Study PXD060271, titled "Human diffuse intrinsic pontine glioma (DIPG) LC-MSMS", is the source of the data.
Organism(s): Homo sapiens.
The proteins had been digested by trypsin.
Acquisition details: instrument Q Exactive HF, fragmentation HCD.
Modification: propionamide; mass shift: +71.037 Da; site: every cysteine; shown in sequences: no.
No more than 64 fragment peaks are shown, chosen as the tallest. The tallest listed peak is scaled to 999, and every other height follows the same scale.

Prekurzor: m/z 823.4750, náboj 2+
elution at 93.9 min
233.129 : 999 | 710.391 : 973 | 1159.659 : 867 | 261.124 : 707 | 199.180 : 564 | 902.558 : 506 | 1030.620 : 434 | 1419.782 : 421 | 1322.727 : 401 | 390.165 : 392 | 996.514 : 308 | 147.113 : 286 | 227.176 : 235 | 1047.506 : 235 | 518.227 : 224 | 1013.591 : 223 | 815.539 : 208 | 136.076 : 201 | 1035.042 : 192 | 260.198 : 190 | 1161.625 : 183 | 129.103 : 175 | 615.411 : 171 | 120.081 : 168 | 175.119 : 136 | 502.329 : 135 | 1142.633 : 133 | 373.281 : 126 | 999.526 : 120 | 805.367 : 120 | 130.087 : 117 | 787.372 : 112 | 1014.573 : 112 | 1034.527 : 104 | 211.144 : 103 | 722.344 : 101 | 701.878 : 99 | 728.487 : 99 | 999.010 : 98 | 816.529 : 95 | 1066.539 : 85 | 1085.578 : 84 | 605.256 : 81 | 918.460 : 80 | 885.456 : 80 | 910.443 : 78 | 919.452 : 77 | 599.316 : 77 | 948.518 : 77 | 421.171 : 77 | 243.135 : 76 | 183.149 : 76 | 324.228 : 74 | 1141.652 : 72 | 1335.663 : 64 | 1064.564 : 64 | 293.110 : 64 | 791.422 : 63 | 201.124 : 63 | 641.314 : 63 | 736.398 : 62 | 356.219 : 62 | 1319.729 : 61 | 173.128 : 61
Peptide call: LLPYEQSSLLELIK
ID confidence: 99%
Precursor error: +1.0 ppm
Share of listed intensity explained: 76%
Cleavages seen: 12 of 13
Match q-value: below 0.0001
Protein: WASH complex subunit 4 (WASHC4, Q2M389)
Residues whose order the peaks leave open: none
Peak identities: 129.103 = y1-H2O; 130.087 = y1-NH3; 136.076 = Imm-Y; 147.113 = y1; 173.128 = internal SL-CO; 183.149 = internal LP-CO; 199.180 = a2; 201.124 = internal SL; 211.144 = internal LP; 227.176 = b2; 233.129 = internal PY-CO; 243.135 = internal LE; 260.198 = y2; 261.124 = internal PY; 324.228 = b3; 356.219 = internal LLE; 373.281 = y3; 390.165 = internal PYE; 421.171 = internal YEQ; 502.329 = y4; 518.227 = internal PYEQ; 605.256 = internal PYEQS; 615.411 = y5; 701.878 = y12-NH3++; 710.391 = y12++; 728.487 = y6; 815.539 = y7; 902.558 = y8; 918.460 = b8; 1013.591 = y9-NH3; 1030.620 = y9; 1141.652 = y10-H2O; 1142.633 = y10-NH3; 1159.659 = y10; 1322.727 = y11; 1419.782 = y12